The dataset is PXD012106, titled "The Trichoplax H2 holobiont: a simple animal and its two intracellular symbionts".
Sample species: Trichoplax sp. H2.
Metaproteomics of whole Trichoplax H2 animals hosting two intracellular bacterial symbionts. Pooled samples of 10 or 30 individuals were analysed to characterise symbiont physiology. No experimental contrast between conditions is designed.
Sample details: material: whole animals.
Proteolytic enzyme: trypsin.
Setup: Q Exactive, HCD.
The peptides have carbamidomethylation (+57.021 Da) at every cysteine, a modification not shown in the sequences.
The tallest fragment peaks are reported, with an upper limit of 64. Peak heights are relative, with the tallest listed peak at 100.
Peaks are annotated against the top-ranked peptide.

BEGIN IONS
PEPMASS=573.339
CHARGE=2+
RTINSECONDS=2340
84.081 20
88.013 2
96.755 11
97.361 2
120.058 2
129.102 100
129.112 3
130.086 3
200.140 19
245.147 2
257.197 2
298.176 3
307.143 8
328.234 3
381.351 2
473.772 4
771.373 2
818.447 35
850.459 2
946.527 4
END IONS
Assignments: 307.143 y2 +CK, 818.447 y7, 946.527 y8 +K, 473.772 y8++, 200.140 b2 +AK, 328.234 b3 +K, 129.102 y1-H2O, 130.086 y1-NH3, 298.176 internal PIS, 84.081 imm(K-NH3)
Best match: AKKPISTICK
Match confidence: strong
Alternative assignments: nothing close
Modified residues: only the fixed ones | Calculated monoisotopic mass: 1144.6638 Da | Bond coverage: 3 of 9 | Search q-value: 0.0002 | Neutral mass: 1144.663 Da | Stretches of unproven order: A1-K2, P4-I8, C9-K10